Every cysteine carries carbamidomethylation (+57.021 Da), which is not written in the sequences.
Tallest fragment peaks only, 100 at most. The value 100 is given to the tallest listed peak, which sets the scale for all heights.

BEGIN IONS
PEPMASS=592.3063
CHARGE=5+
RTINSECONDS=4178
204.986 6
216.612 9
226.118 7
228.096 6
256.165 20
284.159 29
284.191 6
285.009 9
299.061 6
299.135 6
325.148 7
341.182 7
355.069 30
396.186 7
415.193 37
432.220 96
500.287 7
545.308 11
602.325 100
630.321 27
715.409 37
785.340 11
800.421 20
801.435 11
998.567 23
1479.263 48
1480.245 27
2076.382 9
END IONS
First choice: GPSGEAGTAGPP(+15.99)GTP(+15.99)GPQGLLGAP(+15.99)GILGLP(+15.99)GSR
Confidence in the match: 30%
Also possible: another sequence or form (prob. 70%)
Assignments:
216.612 y_4++
226.118 internal-PQ
284.159 internal-P(+15.99)GI
299.135 b_4
325.148 internal-GPP(+15.99)G
341.182 internal-GLP(+15.99)G
396.186 internal-P(+15.99)GPQ
415.193 y_4-NH3
432.220 y_4
545.308 y_5
602.325 y_6
715.409 y_7
785.340 b_10
998.567 y_10

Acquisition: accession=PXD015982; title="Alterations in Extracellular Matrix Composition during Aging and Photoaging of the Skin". organism=Homo sapiens. Sample details: material: skin, inner arm (sun-protected); extract: insoluble ECM fraction (CNBr digest). The peptides come from proteins digested with trypsin. Measured on LTQ Orbitrap Velos.